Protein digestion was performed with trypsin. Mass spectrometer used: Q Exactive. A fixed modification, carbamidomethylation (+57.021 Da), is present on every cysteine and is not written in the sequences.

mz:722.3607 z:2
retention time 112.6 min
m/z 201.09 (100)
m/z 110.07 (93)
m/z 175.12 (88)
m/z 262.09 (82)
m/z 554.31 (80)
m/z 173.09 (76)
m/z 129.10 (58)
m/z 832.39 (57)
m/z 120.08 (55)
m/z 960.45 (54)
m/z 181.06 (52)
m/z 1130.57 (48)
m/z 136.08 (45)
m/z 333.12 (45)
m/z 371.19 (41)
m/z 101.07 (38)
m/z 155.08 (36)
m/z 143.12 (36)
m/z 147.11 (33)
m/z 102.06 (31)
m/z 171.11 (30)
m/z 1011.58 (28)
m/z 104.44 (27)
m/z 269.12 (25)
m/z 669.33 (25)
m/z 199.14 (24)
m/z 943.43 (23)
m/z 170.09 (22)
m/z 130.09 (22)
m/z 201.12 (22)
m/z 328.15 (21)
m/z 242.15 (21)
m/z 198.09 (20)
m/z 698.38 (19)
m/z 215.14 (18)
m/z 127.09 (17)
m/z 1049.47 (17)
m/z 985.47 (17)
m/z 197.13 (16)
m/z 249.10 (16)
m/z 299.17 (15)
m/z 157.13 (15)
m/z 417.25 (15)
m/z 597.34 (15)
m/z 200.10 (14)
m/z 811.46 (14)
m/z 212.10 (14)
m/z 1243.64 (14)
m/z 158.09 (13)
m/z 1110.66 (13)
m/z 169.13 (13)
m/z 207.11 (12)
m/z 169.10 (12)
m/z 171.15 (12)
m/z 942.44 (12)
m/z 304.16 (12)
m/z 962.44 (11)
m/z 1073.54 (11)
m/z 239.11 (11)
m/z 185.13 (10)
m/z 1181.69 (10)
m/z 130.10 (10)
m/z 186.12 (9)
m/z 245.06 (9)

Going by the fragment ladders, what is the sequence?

Precursor m/z 722.3607, charge 2+, neutral mass 1442.707 Da.

y series, C-terminal residue first, counted from water plus a proton (19.018):
y1 175.12: +156.10 = R
y2 304.16: +129.04 = E
y3 417.25: +113.09 = L/I
y4 554.31: +137.06 = H
y5 669.33: +115.02 = D
y6 832.39: +163.06 = Y
y7 960.45: +128.06 = Q
y8 1073.54: +113.09 = L/I
y9 1130.57: +57.03 = G
y10 1243.64: +113.07 = L/I
Interval from the last y ion to the full peptide (MH+): 200.07 = a gap consistent with A + E

Reading from the N-terminal end, the b series starts at a proton (1.007):
b2 201.09: +200.08 = a gap consistent with A + E
b4 371.19: +170.10 = a gap consistent with A + V, or G + L/I

Partial sequence: <gap 200.08>LGLQYDHLER. I and L are not distinguished.

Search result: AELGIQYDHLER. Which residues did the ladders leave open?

200.08 Da is AE, whose residues add up to 200.080.
The peptide's calculated mass is 1442.715 Da.

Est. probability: 90%
Assignments: 101.07 imm Q, 102.06 imm E, 110.07 imm H, 136.08 imm Y, 143.12 int. LG-CO, 158.09 y1-NH3, 171.11 int. LG, 173.09 a2, 175.12 y1, 201.09 b2, 242.15 int. IQ, 299.17 int. GIQ, 304.16 y2, 371.19 b4, 417.25 y3, 554.31 y4, 669.33 y5, 832.39 y6, 942.44 y7-H2O, 943.43 y7-NH3, 960.45 y7, 1073.54 y8, 1130.57 y9, 1243.64 y10
Probably mixed in: NM[+15.9949]AVSLITHEAIK (2+, m/z 721.89): 147.11 y1, 262.09 b2, 333.12 b3, 698.38 y6, 1011.58 y9, 1110.66 y10, 1181.69 y11